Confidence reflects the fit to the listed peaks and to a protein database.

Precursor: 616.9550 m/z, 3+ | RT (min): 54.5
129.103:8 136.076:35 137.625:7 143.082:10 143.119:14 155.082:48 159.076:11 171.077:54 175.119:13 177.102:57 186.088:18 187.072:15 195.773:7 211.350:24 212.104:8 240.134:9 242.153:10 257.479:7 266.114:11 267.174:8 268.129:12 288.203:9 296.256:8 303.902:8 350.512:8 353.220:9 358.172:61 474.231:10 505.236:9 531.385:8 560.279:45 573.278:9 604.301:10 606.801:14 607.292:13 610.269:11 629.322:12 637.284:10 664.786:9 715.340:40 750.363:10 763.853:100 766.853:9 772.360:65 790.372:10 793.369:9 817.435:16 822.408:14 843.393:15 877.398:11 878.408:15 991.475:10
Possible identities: unassigned
Precursor neutral mass: 1847.843 Da

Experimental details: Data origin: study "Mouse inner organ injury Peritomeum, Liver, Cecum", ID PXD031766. Organism(s): Mus musculus. Sample details: strain: C57BL/6J; genotype: wild type; material: peritoneum; site: distant wound; treatment: surface matrix labeling with NHS-biotin and distant injury; time: 24 hours post injury; extract: streptavidin pulldown of biotin-labeled matrix. Digestion: trypsin. MS2 spectra: HCD, acquired on Q Exactive HF.